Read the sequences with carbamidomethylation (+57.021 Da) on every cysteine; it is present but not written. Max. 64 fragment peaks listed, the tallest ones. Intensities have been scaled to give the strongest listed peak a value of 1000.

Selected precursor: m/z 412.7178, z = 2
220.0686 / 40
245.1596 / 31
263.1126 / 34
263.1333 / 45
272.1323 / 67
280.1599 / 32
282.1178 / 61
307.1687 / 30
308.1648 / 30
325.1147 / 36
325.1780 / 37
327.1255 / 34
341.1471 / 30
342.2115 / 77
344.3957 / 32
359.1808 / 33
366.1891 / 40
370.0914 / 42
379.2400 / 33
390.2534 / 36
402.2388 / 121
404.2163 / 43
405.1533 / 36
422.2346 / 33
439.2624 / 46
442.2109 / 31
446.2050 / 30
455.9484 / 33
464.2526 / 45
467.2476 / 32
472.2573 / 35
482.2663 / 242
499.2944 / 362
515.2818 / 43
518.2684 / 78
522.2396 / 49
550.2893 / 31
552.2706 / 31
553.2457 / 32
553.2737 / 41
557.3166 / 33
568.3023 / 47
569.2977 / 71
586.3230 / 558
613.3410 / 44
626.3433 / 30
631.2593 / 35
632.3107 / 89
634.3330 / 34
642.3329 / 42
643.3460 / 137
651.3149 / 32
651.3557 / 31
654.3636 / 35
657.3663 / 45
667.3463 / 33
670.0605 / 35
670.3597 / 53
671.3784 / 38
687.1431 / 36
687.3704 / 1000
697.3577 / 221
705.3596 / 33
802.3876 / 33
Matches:
1) HTSPLNR (0.45)
2) HTSPINR (0.45)
I/L variants: identical fragment masses.
Observed mass: 823.421 Da
Ion assignments, assuming the first:
- y3, 402.2388
- y4, 499.2944
- y5, 586.3230
- y6, 687.3704
- y2-NH3, 272.1323
- y4-NH3, 482.2663
- y5-NH3, 569.2977
- y6-NH3, 670.3597
- b5-H2O, 518.2684
- b6-H2O, 632.3107
- parent-NH3(2+), 404.2163

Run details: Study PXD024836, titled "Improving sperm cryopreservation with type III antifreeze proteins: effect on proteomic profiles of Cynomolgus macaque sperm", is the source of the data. Sample conditions: organism: Macaca fascicularis; material: sperm. Digestion protease: trypsin. Acquisition was done on timsTOF Pro.